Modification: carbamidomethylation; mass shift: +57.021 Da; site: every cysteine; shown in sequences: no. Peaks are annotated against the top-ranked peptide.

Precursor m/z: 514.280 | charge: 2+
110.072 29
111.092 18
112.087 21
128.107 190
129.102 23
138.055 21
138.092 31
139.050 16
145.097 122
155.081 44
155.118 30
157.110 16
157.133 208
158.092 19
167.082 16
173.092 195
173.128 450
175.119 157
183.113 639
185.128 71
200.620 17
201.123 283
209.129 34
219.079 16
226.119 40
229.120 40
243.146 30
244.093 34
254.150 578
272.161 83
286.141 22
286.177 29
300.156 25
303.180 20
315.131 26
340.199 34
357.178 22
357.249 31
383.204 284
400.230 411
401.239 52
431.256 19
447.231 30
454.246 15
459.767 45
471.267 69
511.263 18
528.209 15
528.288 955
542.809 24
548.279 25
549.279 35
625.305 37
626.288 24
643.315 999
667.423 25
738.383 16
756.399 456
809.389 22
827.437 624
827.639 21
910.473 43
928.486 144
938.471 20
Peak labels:
175.119 y1
303.180 y3
400.230 y4
471.267 y5
528.288 y6
643.315 y7
756.399 y8
827.437 y9
928.486 y10
201.123 b2
272.161 b3
157.110 y1-H2O
158.092 y1-NH3
383.204 y4-NH3
511.263 y6-NH3
625.305 y7-H2O
626.288 y7-NH3
738.383 y8-H2O
910.473 y10-H2O
183.113 b2-H2O
254.150 b3-H2O
173.128 a2
145.097 int(TA-CO)
155.081 int(PG)
157.133 int(AL-CO)
173.092 int(TA)
185.128 int(AL)
226.119 int(GAP)
229.120 int(LD)
244.093 int(DGA)
286.141 int(LDG)
286.177 int(TAL)
300.156 int(ALD)
357.178 int(ALDG)
112.087 immonium R-NH3
Assignment: VTALDGAPGAR - confident, 99%
PTMs: none
Chemical formula: C43H74N14O15
Calculated monoisotopic mass: 1026.5458 Da
Matched intensity: 89%
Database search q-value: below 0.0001
Protein's organism: Cupriavidus metallidurans
Order not fixed by the main ion series: G9-A10

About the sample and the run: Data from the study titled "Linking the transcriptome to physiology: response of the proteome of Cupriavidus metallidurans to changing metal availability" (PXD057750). Sampled organism(s): Cupriavidus metallidurans CH34. Experimental condition: medium: Tris-buffered mineral salt medium with sodium gluconate. The peptides result from digestion with trypsin. Spectra were acquired by HCD fragmentation; the instrument was Orbitrap Exploris 480.